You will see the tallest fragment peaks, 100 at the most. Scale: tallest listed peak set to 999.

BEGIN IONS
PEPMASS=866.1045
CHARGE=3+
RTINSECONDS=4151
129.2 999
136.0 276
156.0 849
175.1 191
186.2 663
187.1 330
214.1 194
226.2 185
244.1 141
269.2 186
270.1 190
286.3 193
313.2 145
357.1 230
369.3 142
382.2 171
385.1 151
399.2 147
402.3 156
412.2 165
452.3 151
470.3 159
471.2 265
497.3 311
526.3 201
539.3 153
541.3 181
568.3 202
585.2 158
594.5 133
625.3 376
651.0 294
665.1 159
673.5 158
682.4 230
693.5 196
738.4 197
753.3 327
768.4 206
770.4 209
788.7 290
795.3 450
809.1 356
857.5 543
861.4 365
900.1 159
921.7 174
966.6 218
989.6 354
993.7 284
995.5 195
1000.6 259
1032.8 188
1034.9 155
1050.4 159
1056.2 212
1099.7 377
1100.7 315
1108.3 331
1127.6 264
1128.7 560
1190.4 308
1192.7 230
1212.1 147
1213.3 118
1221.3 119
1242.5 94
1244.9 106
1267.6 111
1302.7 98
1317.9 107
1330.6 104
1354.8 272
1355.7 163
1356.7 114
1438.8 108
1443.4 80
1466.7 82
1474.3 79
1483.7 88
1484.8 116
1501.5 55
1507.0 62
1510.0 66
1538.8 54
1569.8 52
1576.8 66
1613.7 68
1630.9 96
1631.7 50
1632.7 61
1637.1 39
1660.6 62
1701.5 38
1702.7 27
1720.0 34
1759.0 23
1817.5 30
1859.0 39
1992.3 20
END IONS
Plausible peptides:
  NVKGPDGLNAFESTDNQAIKDLLH [high]
Elemental formula: C112H178N32O39
Mass error: -0.5 ppm
Cleavages seen: 14 of 23
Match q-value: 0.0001
Neutral mass: 2595.292 Da
Labelled peaks:
- y1, 156.0
- a2, 186.2
- b2, 214.1
- y2, 269.2
- y5²⁺, 313.2
- y3, 382.2
- b4, 399.2
- y12³⁺, 452.3
- y4, 497.3
- y9²⁺, 526.3
- y5, 625.3
- b13²⁺, 665.1
- y6, 738.4
- y22³⁺, 795.3
- b10, 966.6
- y18²⁺, 993.7
- b20²⁺, 1050.4
- y20²⁺, 1099.7
- b21²⁺, 1108.3
- b23-H2O²⁺, 1212.1
- b23²⁺, 1221.3
- b12, 1242.5
- y11, 1267.6
- y12, 1354.8
- y12 isotope, 1355.7
- y13-NH3, 1466.7
- y13, 1483.7
- y14-NH3, 1613.7
- y14, 1630.9
- y14 isotope, 1631.7
- b18, 1859.0

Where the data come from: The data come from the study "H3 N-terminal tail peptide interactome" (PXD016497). Taxon: Xenopus laevis. The sample: material: egg extract; extract: biotinylated H3.3 N-terminal tail peptide pull-down, streptavidin beads. enzyme=trypsin. For these measurements the instrument was Orbitrap Fusion and fragmentation was done by HCD. Fragments were measured at unit resolution, so match them within 0.5 m/z.